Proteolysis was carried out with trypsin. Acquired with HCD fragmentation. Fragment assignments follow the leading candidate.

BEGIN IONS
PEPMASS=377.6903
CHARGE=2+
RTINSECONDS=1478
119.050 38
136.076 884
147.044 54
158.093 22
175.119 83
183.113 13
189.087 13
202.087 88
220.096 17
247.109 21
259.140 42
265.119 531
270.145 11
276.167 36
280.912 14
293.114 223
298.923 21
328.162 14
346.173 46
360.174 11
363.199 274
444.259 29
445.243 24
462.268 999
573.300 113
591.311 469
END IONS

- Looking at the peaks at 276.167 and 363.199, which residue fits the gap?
  The gap equals 87.032 and corresponds to serine (S), which has a residue mass of 87.032.

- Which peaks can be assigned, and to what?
  - y1, 175.119
- y2, 276.167
- y3, 363.199
- y4, 462.268
- y5, 591.311
- b2, 293.114
- y1-NH3, 158.093
- y2-NH3, 259.140
- y3-NH3, 346.173
- y4-H2O, 444.259
- y4-NH3, 445.243
- y5-H2O, 573.300
- a2, 265.119
- int ST, 189.087
- imm Y, 136.076

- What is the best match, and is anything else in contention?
  YEVSTR, confident, 99%